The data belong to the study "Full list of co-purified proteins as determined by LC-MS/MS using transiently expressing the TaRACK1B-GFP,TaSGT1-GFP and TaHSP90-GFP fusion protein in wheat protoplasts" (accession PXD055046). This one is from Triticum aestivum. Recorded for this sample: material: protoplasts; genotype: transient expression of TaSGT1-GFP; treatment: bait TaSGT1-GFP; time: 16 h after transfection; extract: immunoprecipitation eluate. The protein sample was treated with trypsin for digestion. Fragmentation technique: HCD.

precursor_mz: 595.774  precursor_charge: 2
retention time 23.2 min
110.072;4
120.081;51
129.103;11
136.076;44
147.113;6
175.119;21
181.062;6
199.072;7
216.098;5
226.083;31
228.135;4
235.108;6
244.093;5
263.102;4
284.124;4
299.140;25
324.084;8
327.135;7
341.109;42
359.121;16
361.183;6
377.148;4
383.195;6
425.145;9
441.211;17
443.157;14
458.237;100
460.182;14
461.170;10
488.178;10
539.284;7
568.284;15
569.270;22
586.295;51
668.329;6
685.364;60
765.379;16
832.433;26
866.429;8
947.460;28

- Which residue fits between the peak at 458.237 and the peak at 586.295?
  A residue mass of 128.059, that of glutamine (Q), matches the observed gap of 128.058.

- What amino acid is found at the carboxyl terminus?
  Arginine, R.

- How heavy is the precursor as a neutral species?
  Result 1189.533 Da; calc: (m/z − 1.00728) × 2.

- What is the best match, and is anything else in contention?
  ENDFVQPGER [99%]

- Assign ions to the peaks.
  458.237 = y(4), 685.364 = y(6), 586.295 = y(5), 120.081 = F immonium, 341.109 = b(3)-H2O, 226.083 = b(2)-H2O, 947.460 = y(8), 832.433 = y(7), 569.270 = y(5)-NH3, 175.119 = y(1), 441.211 = y(4)-NH3, 359.121 = b(3), 568.284 = y(5)-H2O, 488.178 = b(4)-H2O, 361.183 = y(3), 235.108 = internal-DF-CO, 244.093 = b(2), 216.098 = a(2), 377.148 = internal-NDF, 263.102 = internal-DF, 284.124 = internal-PGE, 228.135 = internal-VQ

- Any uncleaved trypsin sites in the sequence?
  None.